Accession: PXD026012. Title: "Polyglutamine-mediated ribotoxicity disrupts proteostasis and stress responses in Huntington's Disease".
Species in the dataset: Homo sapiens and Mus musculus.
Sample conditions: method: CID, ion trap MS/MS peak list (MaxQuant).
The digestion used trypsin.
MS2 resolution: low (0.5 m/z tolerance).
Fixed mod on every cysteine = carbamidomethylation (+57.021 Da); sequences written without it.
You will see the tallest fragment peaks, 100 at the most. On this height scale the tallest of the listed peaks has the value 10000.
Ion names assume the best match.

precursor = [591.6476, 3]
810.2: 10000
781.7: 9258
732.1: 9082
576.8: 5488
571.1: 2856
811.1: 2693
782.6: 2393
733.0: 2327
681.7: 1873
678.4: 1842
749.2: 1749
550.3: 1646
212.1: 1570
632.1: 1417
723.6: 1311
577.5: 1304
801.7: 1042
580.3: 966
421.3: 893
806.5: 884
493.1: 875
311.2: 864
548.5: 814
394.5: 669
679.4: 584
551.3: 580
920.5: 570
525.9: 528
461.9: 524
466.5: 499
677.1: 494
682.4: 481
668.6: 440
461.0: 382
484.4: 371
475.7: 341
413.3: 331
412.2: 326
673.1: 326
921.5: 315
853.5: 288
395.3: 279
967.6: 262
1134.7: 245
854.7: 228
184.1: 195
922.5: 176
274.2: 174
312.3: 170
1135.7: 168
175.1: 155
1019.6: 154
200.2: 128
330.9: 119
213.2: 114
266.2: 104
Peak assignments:
ion	m/z
y1	175.1
y9	1134.7
y10++	632.1
y12++	732.1
y13++	810.2
b3	311.2
b13++	749.2
y6-H2O	806.5
b7-H2O	678.4
b9-H2O++	466.5
b7-H2O M+1	679.4
y9 M+1	1135.7
Candidate: GPRVTQGRPSFQWTR
Reliability: high
Mods: none
Chemical formula: C78H121N27O21
Theoretical neutral mass: 1771.9230 Da
Precursor error: -1.2 ppm
Bond coverage: 6 of 14
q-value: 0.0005
Species: Mus musculus